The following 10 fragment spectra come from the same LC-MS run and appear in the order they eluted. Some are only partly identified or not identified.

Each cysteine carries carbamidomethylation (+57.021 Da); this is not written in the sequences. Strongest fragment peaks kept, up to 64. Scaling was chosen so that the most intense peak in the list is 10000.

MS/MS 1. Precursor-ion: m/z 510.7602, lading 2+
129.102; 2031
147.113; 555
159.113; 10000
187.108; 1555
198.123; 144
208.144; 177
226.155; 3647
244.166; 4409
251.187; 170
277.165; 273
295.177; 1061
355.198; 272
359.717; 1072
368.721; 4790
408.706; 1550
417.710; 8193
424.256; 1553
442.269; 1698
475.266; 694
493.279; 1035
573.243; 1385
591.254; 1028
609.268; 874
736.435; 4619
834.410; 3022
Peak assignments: 147.113 [y1], 244.166 [y2], 442.269 [y4], 609.268 [y5], 834.410 [y7], 417.710 [y7++], 187.108 [b2], 129.102 [y1-H2O], 226.155 [y2-H2O], 424.256 [y4-H2O], 591.254 [y5-H2O], 736.435 [y7-H3PO4], 368.721 [y7-H3PO4++], 408.706 [y7-H2O++], 159.113 [a2]
Proposed sequence: SVPKS(ph)PTPK (90%); alternatively SVPKSPT(ph)PK (10%)
PTMs: phosphorylation on S5; Molecular formula: C42H74N11O16P; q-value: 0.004

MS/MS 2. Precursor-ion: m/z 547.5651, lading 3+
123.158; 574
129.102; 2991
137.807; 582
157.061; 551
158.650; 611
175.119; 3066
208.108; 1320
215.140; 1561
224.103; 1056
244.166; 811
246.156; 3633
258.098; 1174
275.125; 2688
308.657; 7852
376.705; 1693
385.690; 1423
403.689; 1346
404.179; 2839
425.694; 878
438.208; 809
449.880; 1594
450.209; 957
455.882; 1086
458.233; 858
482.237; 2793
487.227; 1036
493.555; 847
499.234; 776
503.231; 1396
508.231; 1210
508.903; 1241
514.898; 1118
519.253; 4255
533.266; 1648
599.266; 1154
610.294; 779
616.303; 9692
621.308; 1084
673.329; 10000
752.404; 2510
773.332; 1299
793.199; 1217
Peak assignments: 175.119 [y1], 246.156 [y2], 519.253 [y5], 616.303 [y6], 308.657 [y6++], 673.329 [y7], 385.690 [y8++], 275.125 [b2], 503.231 [b4], 599.266 [b5-H2O], 773.332 [b7-H3PO4], 514.898 [precursor-H3PO4+++]
Proposed sequence: HHLDNSS(ph)PGPGSEAR (60%); alternatively HHLDNS(ph)SPGPGSEAR (40%)

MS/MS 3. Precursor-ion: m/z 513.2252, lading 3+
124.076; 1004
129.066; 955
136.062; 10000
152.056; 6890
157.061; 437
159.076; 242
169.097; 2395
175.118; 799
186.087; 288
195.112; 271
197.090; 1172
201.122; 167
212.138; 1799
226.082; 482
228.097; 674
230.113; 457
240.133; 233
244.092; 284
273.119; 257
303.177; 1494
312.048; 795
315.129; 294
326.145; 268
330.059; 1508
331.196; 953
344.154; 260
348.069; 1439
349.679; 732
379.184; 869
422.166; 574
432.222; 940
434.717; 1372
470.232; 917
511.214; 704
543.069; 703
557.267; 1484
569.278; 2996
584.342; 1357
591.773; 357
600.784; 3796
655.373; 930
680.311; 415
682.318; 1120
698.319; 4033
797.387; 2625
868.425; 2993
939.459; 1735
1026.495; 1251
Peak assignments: 175.118 [y1], 303.177 [y2], 432.222 [y3], 569.278 [y4], 698.319 [y5], 797.387 [y6], 868.425 [y7], 434.717 [y7++], 939.459 [y8], 470.232 [y8++], 1026.495 [y9], 557.267 [y10++], 600.784 [y11++], 680.311 [y5-H2O], 591.773 [y11-H2O++], 240.133 [b3-H3PO4], 159.076 [int. SA], 230.113 [int. SAA]
Proposed sequence: AS(ph)VSSSAAVEHEQR (75%); alternatively ASVS(ph)SSAAVEHEQR (20%)

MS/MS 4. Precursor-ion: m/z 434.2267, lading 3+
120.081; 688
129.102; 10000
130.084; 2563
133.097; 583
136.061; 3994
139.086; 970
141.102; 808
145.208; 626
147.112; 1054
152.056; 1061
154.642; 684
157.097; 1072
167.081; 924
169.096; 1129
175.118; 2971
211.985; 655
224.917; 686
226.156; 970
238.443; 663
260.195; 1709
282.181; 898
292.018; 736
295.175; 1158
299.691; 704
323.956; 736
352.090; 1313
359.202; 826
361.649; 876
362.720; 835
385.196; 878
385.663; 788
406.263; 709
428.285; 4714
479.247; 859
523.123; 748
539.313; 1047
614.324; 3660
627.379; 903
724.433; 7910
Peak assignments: 147.112 [y1], 260.195 [y2], 428.285 [y4], 627.379 [y6], 724.433 [y7], 362.720 [y7++], 352.090 [b3], 129.102 [y1-H2O], 130.084 [y1-NH3], 539.313 [y5-NH3], 167.081 [b2-H3PO4], 282.181 [int. PAL]
Proposed sequence: PS(ph)SPKPAQPALK (55%); alternatively PSS(ph)PKPAQPALK (40%)

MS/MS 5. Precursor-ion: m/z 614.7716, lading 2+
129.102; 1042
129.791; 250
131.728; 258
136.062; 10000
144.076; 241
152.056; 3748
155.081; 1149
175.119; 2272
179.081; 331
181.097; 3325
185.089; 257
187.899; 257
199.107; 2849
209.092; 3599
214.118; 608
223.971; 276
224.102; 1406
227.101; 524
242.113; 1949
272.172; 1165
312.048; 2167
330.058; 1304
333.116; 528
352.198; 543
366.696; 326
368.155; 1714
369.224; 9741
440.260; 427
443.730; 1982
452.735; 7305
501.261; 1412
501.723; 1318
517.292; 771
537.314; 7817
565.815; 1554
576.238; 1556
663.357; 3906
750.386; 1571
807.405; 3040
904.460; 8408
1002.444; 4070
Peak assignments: 175.119 [y1], 272.172 [y2], 369.224 [y3], 440.260 [y4], 537.314 [y5], 1002.444 [y10], 501.723 [y10++], 227.101 [b2], 352.198 [y3-NH3], 663.357 [y7-H3PO4], 750.386 [y8-H3PO4], 807.405 [y9-H3PO4], 904.460 [y10-H3PO4], 452.735 [y10-H3PO4++], 501.261 [y11-H3PO4++], 209.092 [b2-H2O], 199.107 [a2], 155.081 [int. PG], 224.102 [int. PGS-H2O], 242.113 [int. PGS]
Proposed sequence: EPPGSGS(ph)PAPPR (98%)
PTMs: phosphorylation on S7; Molecular formula: C49H78N15O20P

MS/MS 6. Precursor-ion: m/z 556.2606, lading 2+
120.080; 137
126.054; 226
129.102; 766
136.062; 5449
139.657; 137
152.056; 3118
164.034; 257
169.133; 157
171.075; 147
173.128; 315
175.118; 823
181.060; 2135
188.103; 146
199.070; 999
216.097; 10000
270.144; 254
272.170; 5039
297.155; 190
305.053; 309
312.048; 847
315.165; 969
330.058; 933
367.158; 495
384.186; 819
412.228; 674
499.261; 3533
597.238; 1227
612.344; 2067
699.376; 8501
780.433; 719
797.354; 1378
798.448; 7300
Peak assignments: 175.118 [y1], 272.170 [y2], 597.238 [y5], 797.354 [y7], 216.097 [b2], 315.165 [b3], 412.228 [y4-H3PO4], 499.261 [y5-H3PO4], 612.344 [y6-H3PO4], 699.376 [y7-H3PO4], 798.448 [y8-H3PO4], 199.070 [b2-NH3], 297.155 [b3-H2O], 384.186 [b4-H2O], 188.103 [a2]
Proposed sequence: SQVSISAS(ph)PR (95%)
PTMs: phosphorylation on S8; Molecular formula: C42H75N14O19P

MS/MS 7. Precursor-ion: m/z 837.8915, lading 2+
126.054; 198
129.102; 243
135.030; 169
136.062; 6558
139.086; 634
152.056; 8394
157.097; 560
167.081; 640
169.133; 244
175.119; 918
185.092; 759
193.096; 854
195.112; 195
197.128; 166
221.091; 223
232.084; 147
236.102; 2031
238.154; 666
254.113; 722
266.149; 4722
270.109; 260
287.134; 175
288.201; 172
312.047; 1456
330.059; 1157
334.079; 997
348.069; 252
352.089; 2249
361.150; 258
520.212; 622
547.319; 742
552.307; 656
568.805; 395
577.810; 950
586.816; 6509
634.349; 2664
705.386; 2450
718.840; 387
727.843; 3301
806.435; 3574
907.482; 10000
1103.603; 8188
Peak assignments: 175.119 [y1], 288.201 [y2], 547.319 [y5], 634.349 [y6], 705.386 [y7], 806.435 [y8], 907.482 [y9], 1103.603 [y11], 552.307 [y11++], 727.843 [y14++], 221.091 [b2], 586.816 [y12-H3PO4++], 718.840 [y14-H2O++], 193.096 [a2], 157.097 [int. PS-CO], 167.081 [int. PS-H2O], 169.133 [int. PV-CO], 185.092 [int. PS], 197.128 [int. PV], 334.079 [int. PSS(ph)-H2O], 352.089 [int. PSS(ph)]
Proposed sequence: GYPSS(ph)PVTTASGTTLR (95%)
PTMs: phosphorylation on S5; Molecular formula: C68H112N19O28P

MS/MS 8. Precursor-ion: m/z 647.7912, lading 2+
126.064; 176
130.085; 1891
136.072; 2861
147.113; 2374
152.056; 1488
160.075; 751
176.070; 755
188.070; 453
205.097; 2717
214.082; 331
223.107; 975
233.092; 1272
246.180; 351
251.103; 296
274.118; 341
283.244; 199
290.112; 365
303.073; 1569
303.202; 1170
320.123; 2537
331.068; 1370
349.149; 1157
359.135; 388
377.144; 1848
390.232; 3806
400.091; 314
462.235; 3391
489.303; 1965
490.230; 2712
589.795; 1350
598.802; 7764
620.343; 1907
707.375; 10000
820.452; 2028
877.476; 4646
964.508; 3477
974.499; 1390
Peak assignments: 147.113 [y1], 246.180 [y2], 303.202 [y3], 390.232 [y4], 489.303 [y5], 620.343 [y6], 707.375 [y7], 820.452 [y8], 877.476 [y9], 964.508 [y10], 331.068 [b2], 130.085 [y1-NH3], 233.092 [b2-H3PO4], 320.123 [b3-H3PO4], 400.091 [b3-H2O], 377.144 [b4-H3PO4], 490.230 [b5-H3PO4], 303.073 [a2], 598.802 [precursor-H3PO4++], 223.107 [int. YS-CO], 251.103 [int. YS]
Proposed sequence: S(ph)YSGLSMVSGVK (99%)
PTMs: phosphorylation on S1; Molecular formula: C52H88N13O21PS; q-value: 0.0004

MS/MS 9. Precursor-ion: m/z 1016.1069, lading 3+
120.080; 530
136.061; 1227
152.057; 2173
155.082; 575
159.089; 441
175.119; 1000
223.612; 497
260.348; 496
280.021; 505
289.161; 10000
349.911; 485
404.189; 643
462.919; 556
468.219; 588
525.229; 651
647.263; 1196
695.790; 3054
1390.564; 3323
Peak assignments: 175.119 [y1], 289.161 [y2], 404.189 [y3], 647.263 [y11++], 1390.564 [y12], 695.790 [y12++], 155.082 [int. GP], 468.219 [int. PAGNQ], 120.080 [immonium F]
Proposed sequence: GAINMGDAFSPAPAGNQGPPPMMGMNMN(deam)NR (55%); alternatively none of these (45%)

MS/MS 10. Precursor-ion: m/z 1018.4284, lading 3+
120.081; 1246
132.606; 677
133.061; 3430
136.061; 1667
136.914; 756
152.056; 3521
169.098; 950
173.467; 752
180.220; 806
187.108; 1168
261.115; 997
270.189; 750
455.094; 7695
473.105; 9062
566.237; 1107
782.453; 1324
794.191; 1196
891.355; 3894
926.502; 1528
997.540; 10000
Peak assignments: 133.061 [y1], 270.189 [b2], 782.453 [b8], 926.502 [b10], 997.540 [b11], 120.081 [immonium F]
Proposed sequence: RLLSPAGSSGAPAS(ph)PACSS(ph)PPSSEFM(ox)DVN at M+1 (25%); alternatively RLLSPAGSSGAPAS(ph)PACSSPPSS(ph)EFM(ox)DVN at M+1 (5%); alternatively RLLSPAGSSGAPAS(ph)PACSSPPS(ph)SEFM(ox)DVN at M+1 (5%); alternatively RLLSPAGSSGAPAS(ph)PACS(ph)SPPSSEFM(ox)DVN at M+1 (5%); alternatively none of these (60%)

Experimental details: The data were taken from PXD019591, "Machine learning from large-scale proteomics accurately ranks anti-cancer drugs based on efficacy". Origin (species): Homo sapiens. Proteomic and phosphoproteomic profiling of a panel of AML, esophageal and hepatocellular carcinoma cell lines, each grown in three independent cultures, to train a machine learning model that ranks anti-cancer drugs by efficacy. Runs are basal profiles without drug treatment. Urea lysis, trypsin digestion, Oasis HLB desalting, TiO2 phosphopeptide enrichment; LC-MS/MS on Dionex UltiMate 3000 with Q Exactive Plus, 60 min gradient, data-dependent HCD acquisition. Conditions of this sample: material: cancer cell line. The digest was prepared with trypsin. These spectra were measured on Q Exactive Plus.